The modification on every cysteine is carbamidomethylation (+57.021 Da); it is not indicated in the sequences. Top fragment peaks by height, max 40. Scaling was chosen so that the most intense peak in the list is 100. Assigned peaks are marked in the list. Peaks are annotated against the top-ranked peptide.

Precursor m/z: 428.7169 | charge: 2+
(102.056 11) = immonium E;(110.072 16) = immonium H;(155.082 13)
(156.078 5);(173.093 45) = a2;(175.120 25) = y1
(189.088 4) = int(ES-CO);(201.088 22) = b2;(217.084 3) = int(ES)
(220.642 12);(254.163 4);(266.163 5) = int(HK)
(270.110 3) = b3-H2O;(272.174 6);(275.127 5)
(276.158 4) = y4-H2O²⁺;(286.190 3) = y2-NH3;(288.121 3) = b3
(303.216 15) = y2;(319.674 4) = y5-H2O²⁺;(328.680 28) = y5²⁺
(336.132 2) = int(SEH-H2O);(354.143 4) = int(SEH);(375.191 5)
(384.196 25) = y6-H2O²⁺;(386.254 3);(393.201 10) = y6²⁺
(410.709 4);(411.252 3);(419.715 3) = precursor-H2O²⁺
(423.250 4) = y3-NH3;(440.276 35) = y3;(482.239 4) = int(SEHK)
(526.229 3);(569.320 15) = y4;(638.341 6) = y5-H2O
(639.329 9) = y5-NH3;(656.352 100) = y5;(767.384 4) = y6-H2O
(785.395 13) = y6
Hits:
* AESEHKR - confident
Modifications: none
Monoisotopic mass: 855.4199 Da
Precursor error: -0.7 ppm
Backbone bonds with an ion: 6 of 6
Taxon: Homo sapiens

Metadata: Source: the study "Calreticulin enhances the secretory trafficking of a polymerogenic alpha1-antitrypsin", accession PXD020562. The material is from Homo sapiens. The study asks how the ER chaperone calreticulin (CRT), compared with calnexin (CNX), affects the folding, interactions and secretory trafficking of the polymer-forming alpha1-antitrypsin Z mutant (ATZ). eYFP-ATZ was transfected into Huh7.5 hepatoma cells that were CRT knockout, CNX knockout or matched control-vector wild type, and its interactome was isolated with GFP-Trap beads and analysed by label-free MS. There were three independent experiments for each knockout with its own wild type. Conditions of this sample: strain: Huh7.5; material: hepatoma cells; treatment: transfected with eYFP-ATZ; extract: GFP-Trap pull-down of eYFP-ATZ. The protease used was trypsin. Precursor fragmentation: HCD.